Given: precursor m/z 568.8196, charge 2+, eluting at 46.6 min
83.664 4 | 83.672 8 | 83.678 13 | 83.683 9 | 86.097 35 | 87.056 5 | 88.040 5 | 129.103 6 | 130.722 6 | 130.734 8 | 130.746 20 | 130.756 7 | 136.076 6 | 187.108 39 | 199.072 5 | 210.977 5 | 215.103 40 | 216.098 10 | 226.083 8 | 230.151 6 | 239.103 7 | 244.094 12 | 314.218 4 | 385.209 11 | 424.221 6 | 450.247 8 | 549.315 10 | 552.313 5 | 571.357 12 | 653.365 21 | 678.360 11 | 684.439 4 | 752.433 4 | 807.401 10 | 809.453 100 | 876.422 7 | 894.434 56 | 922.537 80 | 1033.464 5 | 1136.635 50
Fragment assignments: 86.097 = imm L/I, 88.040 = a(1), 136.076 = imm Y, 187.108 = a(2), 215.103 = b(2), 230.151 = internal TK, 239.103 = y(2), 314.218 = internal KGK, 385.209 = b(4), 424.221 = y(4), 552.313 = y(5), 653.365 = y(6), 752.433 = y(7), 809.453 = y(8), 922.537 = y(9), 1136.635 = prec
Match: DVIGVTKGKGY
Est. probability: 99%
Modifications: none
Chemical formula: C51H85N13O16
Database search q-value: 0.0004
Neutral mass: 1135.625 Da
Probable second peptide in the scan: NESEEVRQF/2 at m/z 569.26, with 244.094 = b(2), 450.247 = y(3), 549.315 = y(4), 678.360 = y(5), 807.401 = y(6), 894.434 = y(7)

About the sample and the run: Material from Homo sapiens was analysed. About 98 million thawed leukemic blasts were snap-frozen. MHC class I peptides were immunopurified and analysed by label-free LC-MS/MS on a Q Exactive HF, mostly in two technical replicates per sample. Sample conditions: material: xenograft tumor from NSG mouse; clinical group: acute myeloid leukemia; extract: MHC class I peptides. Digestion protocol: none (no protease). Mass spectrometer: Q Exactive HF.